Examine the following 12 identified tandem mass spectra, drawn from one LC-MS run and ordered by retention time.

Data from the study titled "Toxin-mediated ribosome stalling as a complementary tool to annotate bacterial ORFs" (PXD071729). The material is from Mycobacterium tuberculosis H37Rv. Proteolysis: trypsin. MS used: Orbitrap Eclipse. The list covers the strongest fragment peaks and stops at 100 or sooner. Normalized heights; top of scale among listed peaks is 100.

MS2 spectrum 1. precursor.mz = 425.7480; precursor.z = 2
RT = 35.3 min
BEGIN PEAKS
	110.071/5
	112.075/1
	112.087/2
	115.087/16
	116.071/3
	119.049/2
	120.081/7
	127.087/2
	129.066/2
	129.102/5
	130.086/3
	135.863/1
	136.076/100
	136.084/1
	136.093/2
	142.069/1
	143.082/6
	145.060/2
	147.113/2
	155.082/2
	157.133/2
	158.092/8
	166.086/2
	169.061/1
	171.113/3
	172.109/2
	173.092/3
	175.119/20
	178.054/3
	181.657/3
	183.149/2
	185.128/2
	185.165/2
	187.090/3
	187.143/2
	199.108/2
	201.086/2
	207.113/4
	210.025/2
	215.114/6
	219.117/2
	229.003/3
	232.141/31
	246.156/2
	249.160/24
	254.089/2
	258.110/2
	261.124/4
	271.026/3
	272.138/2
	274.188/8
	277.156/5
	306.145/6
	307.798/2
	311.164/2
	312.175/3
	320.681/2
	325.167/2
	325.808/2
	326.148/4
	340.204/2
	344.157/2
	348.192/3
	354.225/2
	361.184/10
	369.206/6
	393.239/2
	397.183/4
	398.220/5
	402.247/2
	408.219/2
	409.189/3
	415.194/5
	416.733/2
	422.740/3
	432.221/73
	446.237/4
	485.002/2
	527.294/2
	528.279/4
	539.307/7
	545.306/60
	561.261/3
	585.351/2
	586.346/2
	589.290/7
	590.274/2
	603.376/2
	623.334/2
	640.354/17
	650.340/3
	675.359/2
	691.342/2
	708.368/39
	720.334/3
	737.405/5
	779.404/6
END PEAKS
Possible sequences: {"LPTINHR": "90%"}
Matched intensity: 12%
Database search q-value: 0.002
Measured neutral mass: 849.481 Da
Stretches of unproven order: I4-N5
Matched peaks: imm(H) at 110.071, imm(R-NH3) at 112.087, y1-NH3 at 158.092, y1 at 175.119, a2 at 183.149, y2 at 312.175, y5²⁺ at 320.681, y6²⁺ at 369.206, y3-NH3 at 409.189, y4 at 539.307, y5-NH3 at 623.334, y5 at 640.354, y6 at 737.405
Probable co-eluting peptide: AAYLAEGR/2 at m/z 425.72, with b2 at 143.082, y2 at 232.141, b3 at 306.145, y3 at 361.184, y4 at 432.221, y5 at 545.306, y6 at 708.368, y7 at 779.404

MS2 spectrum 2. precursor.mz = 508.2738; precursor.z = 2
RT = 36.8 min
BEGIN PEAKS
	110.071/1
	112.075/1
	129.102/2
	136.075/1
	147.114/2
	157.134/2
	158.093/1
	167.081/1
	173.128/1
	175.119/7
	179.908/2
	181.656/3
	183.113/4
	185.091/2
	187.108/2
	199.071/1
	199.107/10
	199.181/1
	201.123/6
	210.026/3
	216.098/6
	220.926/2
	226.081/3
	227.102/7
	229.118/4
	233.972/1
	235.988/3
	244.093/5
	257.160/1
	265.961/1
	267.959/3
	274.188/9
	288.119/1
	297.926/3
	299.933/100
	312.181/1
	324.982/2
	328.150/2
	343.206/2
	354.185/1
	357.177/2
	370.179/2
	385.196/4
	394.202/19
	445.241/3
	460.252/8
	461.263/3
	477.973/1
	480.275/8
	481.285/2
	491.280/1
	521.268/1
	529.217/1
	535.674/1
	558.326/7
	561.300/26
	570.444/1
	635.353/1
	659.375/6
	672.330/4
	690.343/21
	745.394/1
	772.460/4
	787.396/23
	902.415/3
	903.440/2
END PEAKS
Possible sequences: {"NEITPTNVK": "90%"}
Matched intensity: 10%
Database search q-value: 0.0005
Measured neutral mass: 1014.533 Da
Stretches of unproven order: N1-E2, P5-V8
Matched peaks: y1-H2O at 129.102, y1 at 147.114, a2 at 216.098, b2-H2O at 226.081, b2 at 244.093, b3 at 357.177, y5 at 558.326, y6 at 659.375, y7 at 772.460

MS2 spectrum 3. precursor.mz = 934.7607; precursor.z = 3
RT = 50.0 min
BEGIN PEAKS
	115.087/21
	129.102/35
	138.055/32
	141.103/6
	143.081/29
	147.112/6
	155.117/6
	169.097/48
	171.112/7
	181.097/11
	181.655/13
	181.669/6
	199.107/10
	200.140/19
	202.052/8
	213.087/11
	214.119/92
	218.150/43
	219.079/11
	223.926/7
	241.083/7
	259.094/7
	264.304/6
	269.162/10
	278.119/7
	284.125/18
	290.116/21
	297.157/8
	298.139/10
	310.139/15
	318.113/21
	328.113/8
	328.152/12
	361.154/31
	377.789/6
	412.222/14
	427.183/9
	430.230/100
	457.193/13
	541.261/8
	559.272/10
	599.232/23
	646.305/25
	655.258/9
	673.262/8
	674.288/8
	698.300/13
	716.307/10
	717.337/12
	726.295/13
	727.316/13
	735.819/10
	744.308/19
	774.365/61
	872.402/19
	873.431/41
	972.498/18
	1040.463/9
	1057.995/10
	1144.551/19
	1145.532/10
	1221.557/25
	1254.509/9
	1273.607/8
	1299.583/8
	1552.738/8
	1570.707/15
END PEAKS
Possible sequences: {"AAAM(+15.99)PTEESEAKPAEEGDVVGASEPDAK": "99%"}
Matched intensity: 75%
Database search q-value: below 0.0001
Measured neutral mass: 2801.260 Da
Stretches of unproven order: P5-E7, E8-K12, P13-E15, G17-D18, P25-D26
Matched peaks: a2 at 115.087, y1-H2O at 129.102, int(PA-CO) at 141.103, b2 at 143.081, y1 at 147.112, int(PA) at 169.097, int(PT-CO) at 171.112, int(PT-H2O) at 181.097, int(PT) at 199.107, y2-H2O at 200.140, int(PD) at 213.087, b3 at 214.119, y2 at 218.150, int(AM(+15.99)) at 219.079, int(EE-H2O) at 241.083, int(EE) at 259.094, int(PDA) at 284.125, int(AAM(+15.99)) at 290.116, b4-CH4SO at 297.157, int(PAE) at 298.139, int(PTE-H2O) at 310.139, int(PTE) at 328.152, b4 at 361.154, y4-H2O at 412.222, int(PAEE) at 427.183, y4 at 430.230, int(PTEE) at 457.193, y5-H2O at 541.261, y5 at 559.272, int(PAEEGD) at 599.232, y6 at 646.305, y7 at 717.337, y8 at 774.365, y9 at 873.431, y10 at 972.498, y21²⁺ at 1057.995, y12 at 1144.551, y24²⁺ at 1221.557, y13 at 1273.607, y16 at 1570.707

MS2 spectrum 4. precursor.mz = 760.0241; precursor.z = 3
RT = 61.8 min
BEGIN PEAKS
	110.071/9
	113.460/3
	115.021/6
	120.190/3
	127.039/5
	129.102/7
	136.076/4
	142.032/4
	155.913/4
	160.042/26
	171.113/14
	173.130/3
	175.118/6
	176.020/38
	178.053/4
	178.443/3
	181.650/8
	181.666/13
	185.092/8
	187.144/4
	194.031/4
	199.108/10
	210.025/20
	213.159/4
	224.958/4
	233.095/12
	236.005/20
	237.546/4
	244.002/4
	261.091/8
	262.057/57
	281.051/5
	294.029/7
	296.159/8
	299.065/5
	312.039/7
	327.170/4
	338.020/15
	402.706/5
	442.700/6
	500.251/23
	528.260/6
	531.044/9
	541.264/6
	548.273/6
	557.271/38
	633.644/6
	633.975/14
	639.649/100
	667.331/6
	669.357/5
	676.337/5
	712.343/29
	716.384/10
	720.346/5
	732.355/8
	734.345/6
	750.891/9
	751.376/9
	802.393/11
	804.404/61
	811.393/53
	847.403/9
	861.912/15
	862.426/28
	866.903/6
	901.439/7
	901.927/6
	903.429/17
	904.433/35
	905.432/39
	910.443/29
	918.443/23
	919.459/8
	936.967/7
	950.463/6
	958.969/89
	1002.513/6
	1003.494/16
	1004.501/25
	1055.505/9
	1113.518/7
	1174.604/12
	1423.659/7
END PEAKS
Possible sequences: {"EMTPPTPTPEAAHNPTMNVSR": "99%"}
Matched intensity: 41%
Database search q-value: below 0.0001
Measured neutral mass: 2277.050 Da
Stretches of unproven order: E1-M2, P7-T8, P9-A12, P15-S20
Matched peaks: imm(H) at 110.071, y1 at 175.118, a2 at 233.095, b2 at 261.091, int(TPP) at 296.159, y7²⁺ at 402.706, y9²⁺ at 528.260, y18³⁺ at 639.649, y13²⁺ at 712.343, y15-H2O²⁺ at 802.393, y7 at 804.404, y15²⁺ at 811.393, y16²⁺ at 861.912, y17-H2O²⁺ at 901.439, y17-NH3²⁺ at 901.927, y17²⁺ at 910.443, y8 at 918.443, y18-NH3²⁺ at 950.463, y18²⁺ at 958.969, y9 at 1055.505

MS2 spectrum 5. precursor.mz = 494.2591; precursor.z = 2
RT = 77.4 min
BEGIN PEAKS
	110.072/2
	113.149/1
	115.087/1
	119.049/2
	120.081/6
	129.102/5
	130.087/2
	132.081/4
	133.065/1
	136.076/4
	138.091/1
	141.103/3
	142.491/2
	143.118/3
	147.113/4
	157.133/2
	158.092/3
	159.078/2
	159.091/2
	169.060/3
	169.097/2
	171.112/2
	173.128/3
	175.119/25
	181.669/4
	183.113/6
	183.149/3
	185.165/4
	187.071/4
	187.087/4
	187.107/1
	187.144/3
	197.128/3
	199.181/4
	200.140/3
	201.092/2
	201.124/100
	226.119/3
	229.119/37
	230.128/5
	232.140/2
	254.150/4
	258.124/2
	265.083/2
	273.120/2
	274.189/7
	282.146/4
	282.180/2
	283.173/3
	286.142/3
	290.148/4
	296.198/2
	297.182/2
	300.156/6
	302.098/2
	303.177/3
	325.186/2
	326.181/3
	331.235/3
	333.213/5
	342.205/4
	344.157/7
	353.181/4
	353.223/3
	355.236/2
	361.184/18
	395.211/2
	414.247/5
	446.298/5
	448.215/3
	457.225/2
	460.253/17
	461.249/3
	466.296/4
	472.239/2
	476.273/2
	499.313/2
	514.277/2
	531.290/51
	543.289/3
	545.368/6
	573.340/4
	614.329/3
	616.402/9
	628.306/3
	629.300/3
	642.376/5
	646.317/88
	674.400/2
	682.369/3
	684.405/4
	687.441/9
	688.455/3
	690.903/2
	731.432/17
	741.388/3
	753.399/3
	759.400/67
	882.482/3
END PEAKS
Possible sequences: {"DLLDAVADR": "99%"}
Matched intensity: 62%
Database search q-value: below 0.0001
Measured neutral mass: 986.504 Da
Stretches of unproven order: D1-L2
Matched peaks: int(AV-CO) at 143.118, y1-NH3 at 158.092, int(AV) at 171.112, y1 at 175.119, a2 at 201.124, b2 at 229.119, y2-NH3 at 273.120, int(DAV) at 286.142, y2 at 290.148, b3 at 342.205, y3-NH3 at 344.157, y3 at 361.184, b4 at 457.225, y4 at 460.253, y5 at 531.290, y6-H2O at 628.306, y6 at 646.317, y7-H2O at 741.388, y7 at 759.400
Probable co-eluting peptide: EGLAAVISVK/2 at m/z 493.80, with y1 at 147.113, b2 at 187.071, b3 at 300.156, y3 at 333.213, y4 at 446.298, y5 at 545.368, y6 at 616.402, y7 at 687.441

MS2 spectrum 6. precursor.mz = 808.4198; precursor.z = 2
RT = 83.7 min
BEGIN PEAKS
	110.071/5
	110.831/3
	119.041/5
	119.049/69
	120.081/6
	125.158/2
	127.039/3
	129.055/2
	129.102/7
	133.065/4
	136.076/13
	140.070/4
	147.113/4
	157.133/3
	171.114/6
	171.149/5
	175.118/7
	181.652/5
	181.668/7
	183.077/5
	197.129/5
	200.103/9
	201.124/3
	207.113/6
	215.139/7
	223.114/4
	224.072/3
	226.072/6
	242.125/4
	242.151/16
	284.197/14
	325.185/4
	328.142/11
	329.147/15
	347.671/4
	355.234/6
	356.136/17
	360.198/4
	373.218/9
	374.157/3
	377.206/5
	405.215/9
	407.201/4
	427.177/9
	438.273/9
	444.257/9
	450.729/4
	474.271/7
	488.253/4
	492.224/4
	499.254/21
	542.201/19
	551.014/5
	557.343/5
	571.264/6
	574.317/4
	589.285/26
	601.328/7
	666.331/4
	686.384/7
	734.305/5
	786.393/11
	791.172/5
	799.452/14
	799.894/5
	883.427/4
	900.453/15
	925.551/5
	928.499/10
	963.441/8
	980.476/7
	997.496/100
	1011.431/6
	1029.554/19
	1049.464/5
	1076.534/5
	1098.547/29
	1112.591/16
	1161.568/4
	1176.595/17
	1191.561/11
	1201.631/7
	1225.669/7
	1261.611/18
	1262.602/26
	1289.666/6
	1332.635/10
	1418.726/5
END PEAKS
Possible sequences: {"LGLAYTPPEAEEGLR": "99%"}
Matched intensity: 34%
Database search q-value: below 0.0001
Measured neutral mass: 1614.825 Da
Stretches of unproven order: L1-G2, P8-E11, E12-L14
Matched peaks: imm(Y) at 136.076, b2 at 171.114, y1 at 175.118, int(GLA) at 242.151, b3 at 284.197, b4 at 355.234, int(GLAY) at 405.215, y8²⁺ at 450.729, y4 at 474.271, y9²⁺ at 499.254, b6-H2O at 601.328, p-NH3²⁺ at 799.894, y8-NH3 at 883.427, y8 at 900.453, y9-NH3 at 980.476, y9 at 997.496, y10 at 1098.547, y11 at 1261.611, y12 at 1332.635

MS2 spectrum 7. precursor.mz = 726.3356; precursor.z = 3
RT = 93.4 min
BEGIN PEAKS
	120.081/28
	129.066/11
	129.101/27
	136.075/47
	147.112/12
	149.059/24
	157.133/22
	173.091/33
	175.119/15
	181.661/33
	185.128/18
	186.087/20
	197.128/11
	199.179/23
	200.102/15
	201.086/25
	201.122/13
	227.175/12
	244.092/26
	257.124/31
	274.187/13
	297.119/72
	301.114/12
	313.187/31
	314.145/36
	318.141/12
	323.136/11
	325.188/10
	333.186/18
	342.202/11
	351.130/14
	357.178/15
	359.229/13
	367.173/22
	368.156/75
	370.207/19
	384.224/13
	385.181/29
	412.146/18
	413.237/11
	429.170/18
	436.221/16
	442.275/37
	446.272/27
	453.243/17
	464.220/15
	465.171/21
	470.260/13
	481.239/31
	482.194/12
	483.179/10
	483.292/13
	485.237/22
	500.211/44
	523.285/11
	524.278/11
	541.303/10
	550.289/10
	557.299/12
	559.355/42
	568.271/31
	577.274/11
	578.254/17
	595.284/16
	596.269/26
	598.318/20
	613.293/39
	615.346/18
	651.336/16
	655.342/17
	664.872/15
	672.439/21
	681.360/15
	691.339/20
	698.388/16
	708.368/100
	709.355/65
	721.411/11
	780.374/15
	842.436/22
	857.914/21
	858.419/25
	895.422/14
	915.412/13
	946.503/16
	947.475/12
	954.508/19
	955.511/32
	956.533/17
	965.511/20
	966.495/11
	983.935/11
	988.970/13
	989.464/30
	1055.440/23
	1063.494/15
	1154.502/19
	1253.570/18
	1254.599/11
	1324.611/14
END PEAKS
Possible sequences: {"AEFDGPVHAVVC(+57.02)DETFEVR": "90%"}
Matched intensity: 15%
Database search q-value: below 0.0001
Measured neutral mass: 2175.985 Da
Stretches of unproven order: A1-E2, G5-H8, F16-E17
Matched peaks: imm(F) at 120.081, a2 at 173.091, y1 at 175.119, b2 at 201.086, y2 at 274.187, y4 at 550.289, y5 at 651.336, y6 at 780.374, y15²⁺ at 857.914, y15²⁺+i at 858.419, y7 at 895.422, y16²⁺ at 915.412, y17²⁺ at 988.970, y8 at 1055.440, y9 at 1154.502, y10 at 1253.570, y11 at 1324.611

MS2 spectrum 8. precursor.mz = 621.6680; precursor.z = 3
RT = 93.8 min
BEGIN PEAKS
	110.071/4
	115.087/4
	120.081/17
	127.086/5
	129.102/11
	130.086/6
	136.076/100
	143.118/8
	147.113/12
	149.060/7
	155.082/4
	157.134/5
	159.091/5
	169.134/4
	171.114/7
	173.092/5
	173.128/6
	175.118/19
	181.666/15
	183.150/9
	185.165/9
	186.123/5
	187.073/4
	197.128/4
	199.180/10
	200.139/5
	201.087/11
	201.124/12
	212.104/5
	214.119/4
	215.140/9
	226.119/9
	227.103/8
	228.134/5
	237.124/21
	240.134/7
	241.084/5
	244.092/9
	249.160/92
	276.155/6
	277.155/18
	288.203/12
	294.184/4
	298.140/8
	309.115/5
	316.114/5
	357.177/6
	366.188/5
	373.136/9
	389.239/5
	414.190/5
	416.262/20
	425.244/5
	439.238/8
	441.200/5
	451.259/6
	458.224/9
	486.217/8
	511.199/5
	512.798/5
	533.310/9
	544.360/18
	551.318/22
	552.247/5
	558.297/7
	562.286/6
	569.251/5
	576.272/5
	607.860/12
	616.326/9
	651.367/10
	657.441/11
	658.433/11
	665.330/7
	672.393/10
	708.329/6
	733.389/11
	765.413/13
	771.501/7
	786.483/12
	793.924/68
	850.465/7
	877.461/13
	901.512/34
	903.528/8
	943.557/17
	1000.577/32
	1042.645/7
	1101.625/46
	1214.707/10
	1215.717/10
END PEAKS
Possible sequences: {"YLGGEELTVDEIKGAIR": "99%"}
Matched intensity: 60%
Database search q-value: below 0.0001
Measured neutral mass: 1861.982 Da
Stretches of unproven order: G4-E6, G14-A15
Matched peaks: imm(Y) at 136.076, int(LG-CO) at 143.118, int(LG) at 171.114, int(TV-CO) at 173.128, y1 at 175.118, int(KG) at 186.123, int(GE) at 187.073, int(LT-H2O) at 197.128, int(TV) at 201.124, int(LT) at 215.140, int(LGG) at 228.134, int(GGE) at 244.092, a2 at 249.160, b2 at 277.155, y2 at 288.203, int(GEE) at 316.114, int(LGGE) at 357.177, int(GGEE) at 373.136, y4 at 416.262, y8²⁺ at 451.259, y5 at 544.360, y10²⁺ at 551.318, y11²⁺ at 607.860, y6 at 657.441, y14²⁺ at 765.413, y7 at 786.483, y15²⁺ at 793.924, y16²⁺ at 850.465, y8 at 901.512, y9 at 1000.577, y10 at 1101.625, y11 at 1214.707, y11+i at 1215.717

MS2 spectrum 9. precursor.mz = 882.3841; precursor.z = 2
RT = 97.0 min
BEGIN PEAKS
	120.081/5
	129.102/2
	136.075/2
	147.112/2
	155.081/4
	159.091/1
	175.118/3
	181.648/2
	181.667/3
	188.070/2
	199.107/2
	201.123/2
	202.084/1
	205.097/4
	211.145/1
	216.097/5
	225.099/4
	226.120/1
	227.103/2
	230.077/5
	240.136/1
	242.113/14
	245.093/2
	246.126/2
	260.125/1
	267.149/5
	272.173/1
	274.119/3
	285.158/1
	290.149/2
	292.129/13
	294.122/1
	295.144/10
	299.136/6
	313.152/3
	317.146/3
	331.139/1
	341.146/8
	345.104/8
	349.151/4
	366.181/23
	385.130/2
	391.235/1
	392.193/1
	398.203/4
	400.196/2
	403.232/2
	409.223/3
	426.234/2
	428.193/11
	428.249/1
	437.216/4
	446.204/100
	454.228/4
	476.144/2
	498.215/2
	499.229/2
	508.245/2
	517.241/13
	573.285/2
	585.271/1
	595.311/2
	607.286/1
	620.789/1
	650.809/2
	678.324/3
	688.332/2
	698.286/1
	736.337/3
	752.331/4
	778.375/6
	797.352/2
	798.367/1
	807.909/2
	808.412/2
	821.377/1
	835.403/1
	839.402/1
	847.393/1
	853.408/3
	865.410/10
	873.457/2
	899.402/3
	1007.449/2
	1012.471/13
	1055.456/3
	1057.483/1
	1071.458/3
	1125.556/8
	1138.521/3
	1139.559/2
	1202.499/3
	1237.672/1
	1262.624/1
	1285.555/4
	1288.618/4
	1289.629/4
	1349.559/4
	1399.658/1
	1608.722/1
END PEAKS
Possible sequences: {"NDDMYLFSPYDVER": "99%"}
Matched intensity: 17%
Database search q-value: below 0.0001
Measured neutral mass: 1762.754 Da
Stretches of unproven order: N1-D2, P9-D11, V12-E13
Matched peaks: imm(F) at 120.081, imm(Y) at 136.075, y1 at 175.118, a2 at 202.084, b2 at 230.077, b3 at 345.104, y3 at 403.232, b4 at 476.144, y6 at 778.375, y7-H2O at 847.393, y7 at 865.410, y8 at 1012.471, y9 at 1125.556, y10 at 1288.618, y10+i at 1289.629
Probable co-eluting peptide: SQTVFM(+15.99)GDFPMMTEK/2 at m/z 882.89, with y1 at 147.112, b2 at 216.097, b3 at 317.146, y4 at 508.245, y6 at 736.337, y9 at 1055.456, y11 at 1349.559

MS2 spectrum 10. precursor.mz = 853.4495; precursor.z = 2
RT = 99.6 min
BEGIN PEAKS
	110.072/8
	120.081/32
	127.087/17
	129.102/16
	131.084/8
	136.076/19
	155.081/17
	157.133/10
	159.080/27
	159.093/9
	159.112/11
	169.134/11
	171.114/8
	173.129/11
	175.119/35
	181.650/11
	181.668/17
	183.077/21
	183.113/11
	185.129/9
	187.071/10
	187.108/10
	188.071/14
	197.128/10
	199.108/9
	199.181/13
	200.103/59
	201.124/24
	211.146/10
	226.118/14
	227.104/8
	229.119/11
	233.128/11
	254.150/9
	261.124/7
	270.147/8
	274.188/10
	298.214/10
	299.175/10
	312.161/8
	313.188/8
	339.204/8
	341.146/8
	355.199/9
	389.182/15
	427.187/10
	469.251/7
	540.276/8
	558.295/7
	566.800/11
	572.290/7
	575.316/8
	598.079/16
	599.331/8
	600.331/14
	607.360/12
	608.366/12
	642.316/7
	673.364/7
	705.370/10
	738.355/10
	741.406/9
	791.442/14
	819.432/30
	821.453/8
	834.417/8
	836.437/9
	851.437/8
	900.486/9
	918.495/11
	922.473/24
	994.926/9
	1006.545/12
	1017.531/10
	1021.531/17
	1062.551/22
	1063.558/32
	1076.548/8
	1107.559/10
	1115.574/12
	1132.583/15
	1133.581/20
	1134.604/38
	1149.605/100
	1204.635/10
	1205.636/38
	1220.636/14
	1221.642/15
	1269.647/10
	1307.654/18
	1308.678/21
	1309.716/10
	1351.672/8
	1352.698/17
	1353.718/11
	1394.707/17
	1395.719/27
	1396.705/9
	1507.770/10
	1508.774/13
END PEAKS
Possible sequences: {"GPVTFAAGSVPDFALTR": "99%"}
Matched intensity: 18%
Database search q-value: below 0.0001
Measured neutral mass: 1704.884 Da
Stretches of unproven order: G1-P2, G8-S9, P11-D12, F13-T16
Matched peaks: imm(F) at 120.081, a2 at 127.087, b2 at 155.081, y1 at 175.119, b3 at 254.150, b4 at 355.199, y11-H2O²⁺ at 558.295, y5 at 607.360, y6-NH3 at 705.370, y7 at 819.432, y8-H2O at 900.486, y8 at 918.495, y10 at 1062.551, y11-H2O at 1115.574, y11 at 1133.581, y12 at 1204.635
Probable co-eluting peptide: AQISSAPNFGFELAVR/2 at m/z 853.95, with b2 at 200.103, y2 at 274.188, b3 at 313.188, y7 at 791.442, y10 at 1149.605, y11 at 1220.636, y13 at 1394.707

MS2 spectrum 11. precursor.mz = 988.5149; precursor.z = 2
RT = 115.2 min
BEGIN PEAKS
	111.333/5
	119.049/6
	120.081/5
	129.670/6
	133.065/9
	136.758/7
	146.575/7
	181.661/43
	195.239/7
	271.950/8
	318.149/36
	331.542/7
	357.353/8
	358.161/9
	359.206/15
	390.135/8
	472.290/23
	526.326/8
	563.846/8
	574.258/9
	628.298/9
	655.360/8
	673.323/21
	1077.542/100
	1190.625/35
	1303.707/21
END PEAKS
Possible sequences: {"AIMEEVLLPVMYDIPSR": "90%"}
Matched intensity: 56%
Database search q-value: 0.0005
Measured neutral mass: 1975.015 Da
Stretches of unproven order: A1-E5, P9-D13, P15-R17
Matched peaks: int(EEV) at 358.161, y3 at 359.206, int(MEE) at 390.135, y4 at 472.290, b5 at 574.258, b6 at 673.323, y9 at 1077.542, y10 at 1190.625, y11 at 1303.707

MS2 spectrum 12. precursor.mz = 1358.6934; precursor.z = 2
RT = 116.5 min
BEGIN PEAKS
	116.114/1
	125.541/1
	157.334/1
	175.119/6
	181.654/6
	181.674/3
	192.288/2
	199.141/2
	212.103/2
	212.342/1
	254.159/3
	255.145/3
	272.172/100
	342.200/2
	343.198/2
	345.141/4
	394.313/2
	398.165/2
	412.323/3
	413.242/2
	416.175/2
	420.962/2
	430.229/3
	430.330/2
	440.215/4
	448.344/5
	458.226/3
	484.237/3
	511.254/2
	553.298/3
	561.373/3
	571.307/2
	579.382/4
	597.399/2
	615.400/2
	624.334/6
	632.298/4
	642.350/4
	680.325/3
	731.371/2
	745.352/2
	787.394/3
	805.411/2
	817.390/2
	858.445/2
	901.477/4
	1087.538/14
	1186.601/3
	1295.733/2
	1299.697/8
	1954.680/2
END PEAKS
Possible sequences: {"GTADLLAYAGAGADAVLVGEGLVTSGDPR": "90%"}
Matched intensity: 74%
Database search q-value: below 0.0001
Measured neutral mass: 2715.372 Da
Stretches of unproven order: G1-D4, A9-V16, G19-E20, G21-L22, T24-D27
Matched peaks: y1 at 175.119, b3-H2O at 212.103, y2-H2O at 254.159, y2-NH3 at 255.145, y2 at 272.172, b4 at 345.141, int(ADLL) at 413.242, a5 at 430.229, b5-H2O at 440.215, b5 at 458.226, b6-H2O at 553.298, b6 at 571.307, b7-H2O at 624.334, y6 at 632.298, b7 at 642.350, y7 at 731.371, b8-H2O at 787.394, b8 at 805.411, b9-H2O at 858.445, y9 at 901.477, y11 at 1087.538, y12 at 1186.601, y13 at 1299.697